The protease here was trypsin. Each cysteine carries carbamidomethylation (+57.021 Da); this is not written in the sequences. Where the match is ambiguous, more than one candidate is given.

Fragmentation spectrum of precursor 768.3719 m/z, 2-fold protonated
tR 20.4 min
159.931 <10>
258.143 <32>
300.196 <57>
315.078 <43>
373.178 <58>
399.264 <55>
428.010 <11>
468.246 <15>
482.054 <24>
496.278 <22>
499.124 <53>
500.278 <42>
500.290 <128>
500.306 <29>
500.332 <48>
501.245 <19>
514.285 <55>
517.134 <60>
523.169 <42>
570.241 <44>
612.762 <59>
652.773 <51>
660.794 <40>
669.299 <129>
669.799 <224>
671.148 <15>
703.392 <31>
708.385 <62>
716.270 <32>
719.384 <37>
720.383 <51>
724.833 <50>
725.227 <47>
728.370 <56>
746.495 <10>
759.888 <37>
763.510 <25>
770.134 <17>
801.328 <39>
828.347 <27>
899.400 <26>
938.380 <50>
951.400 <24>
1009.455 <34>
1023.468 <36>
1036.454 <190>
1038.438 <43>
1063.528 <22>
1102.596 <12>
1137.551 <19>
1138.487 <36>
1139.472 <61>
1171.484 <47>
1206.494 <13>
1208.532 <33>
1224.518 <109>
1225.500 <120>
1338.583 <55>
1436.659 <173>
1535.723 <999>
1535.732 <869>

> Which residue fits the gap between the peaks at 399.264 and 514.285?
The two peaks differ by 115.021; this matches aspartate (D), residue mass 115.027.

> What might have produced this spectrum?
VVLSDAY(ph)AHPQQK
Reliability: confident
Runners-up: none

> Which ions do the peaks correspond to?
y4 (500.28); y6 (708.39); y7 (951.40); y10 (1224.52); y10++ (612.76); y11++ (669.30); y12 (1436.66); b4 (399.26); b5 (514.29); b7 (828.35); b8 (899.40); b9 (1036.45); y2-NH3 (258.14); y10-H2O (1206.49); y11-NH3++ (660.79); b5-H2O (496.28); prec-H3PO4++ (719.38); prec (1535.73); SDAY(ph) internal (517.13); AY(ph)AH internal (523.17)

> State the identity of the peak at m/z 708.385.
The annotation at m/z 708.385 is y6, which stands for the last 6 residues (AHPQQK), charge 1+.

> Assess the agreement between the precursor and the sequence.
m/z (calc) = 768.3663; error = +7.2 ppm.

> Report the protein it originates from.
Tumor necrosis factor receptor type 1-associated DEATH domain protein (TRADD, Q15628), residues 26 to 38.